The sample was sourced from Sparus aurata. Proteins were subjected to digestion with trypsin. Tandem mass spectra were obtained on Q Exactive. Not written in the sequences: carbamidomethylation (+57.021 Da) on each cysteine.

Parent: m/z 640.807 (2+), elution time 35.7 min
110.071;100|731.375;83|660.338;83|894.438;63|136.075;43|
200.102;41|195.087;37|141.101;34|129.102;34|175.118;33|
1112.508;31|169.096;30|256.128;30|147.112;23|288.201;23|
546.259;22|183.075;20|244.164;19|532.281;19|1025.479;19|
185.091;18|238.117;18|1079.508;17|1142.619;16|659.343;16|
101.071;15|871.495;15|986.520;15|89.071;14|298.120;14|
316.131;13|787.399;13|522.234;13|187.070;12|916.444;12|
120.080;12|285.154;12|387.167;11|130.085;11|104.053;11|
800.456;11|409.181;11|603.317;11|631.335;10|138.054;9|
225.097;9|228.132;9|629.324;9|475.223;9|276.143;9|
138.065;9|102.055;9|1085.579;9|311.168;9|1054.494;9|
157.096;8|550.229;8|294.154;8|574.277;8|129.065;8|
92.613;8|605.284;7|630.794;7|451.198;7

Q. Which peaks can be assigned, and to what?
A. 175.118 = y1+; 532.281 = y6+; 603.317 = y7+; 660.338 = y8+; 731.375 = y9+; 894.438 = y10+; 1025.479 = y11+; 1112.508 = y12+; 605.284 = y13++; 169.096 = b2+; 256.128 = b3+; 387.167 = b4+; 550.229 = b5+; 238.117 = b3-H2O+; 141.101 = a2+; 228.132 = a3+; 522.234 = a5+; 101.071 = int AG-CO; 129.065 = int AG; 129.102 = int GV-CO; 157.096 = int GV; 185.091 = int PS; 200.102 = int AGA; 298.120 = int PSM-H2O; 316.131 = int PSM; 104.053 = immonium M; 136.075 = immonium Y

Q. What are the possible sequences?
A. APSMYAGAGGSGVR
Assignment confidence: high

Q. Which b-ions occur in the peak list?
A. b2, b3, b4 and b5.